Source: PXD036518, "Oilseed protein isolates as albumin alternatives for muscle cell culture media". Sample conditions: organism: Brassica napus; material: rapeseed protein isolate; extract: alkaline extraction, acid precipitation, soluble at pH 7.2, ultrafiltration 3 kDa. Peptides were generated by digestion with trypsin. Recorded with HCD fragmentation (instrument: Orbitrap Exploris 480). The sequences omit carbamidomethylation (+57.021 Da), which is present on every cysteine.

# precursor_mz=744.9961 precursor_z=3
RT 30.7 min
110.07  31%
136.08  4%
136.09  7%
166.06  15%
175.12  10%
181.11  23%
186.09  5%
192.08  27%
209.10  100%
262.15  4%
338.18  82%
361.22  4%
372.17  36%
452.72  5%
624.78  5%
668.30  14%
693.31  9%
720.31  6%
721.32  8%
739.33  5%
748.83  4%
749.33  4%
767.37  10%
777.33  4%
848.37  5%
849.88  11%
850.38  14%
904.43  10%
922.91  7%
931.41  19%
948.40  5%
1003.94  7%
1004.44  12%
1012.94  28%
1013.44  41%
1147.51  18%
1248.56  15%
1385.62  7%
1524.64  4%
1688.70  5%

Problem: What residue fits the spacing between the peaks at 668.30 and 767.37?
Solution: The observed gap, 99.07, agrees with the residue mass of valine (V), 99.07.

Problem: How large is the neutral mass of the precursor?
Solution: It comes to 2231.966 Da, via (m/z − 1.00728) × 3.

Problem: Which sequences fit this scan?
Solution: AHYYGQQHTGGEHVNTDYR
Estimated probability: 99%

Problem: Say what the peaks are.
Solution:
imm H 110.07
imm Y 136.08
y1 175.12
a2 181.11
GQ internal 186.09
b2 209.10
y2 338.18
b3 372.17
y7++ 452.72
y11++ 624.78
y5 668.30
y12++ 693.31
b6 720.31
y18+++ 721.32
precursor-NH3+++ 739.33
y13-NH3++ 748.83
y13-NH3++ iso1 749.33
y6 767.37
b7 848.37
y15++ 849.88
y15++ iso1 850.38
y7 904.43
y16-NH3++ 922.91
y16++ 931.41
b17++ 948.40
y17-H2O++ 1003.94
y17-NH3++ 1004.44
y17++ 1012.94
y17++ iso1 1013.44
y10 1147.51
y11 1248.56
y12 1385.62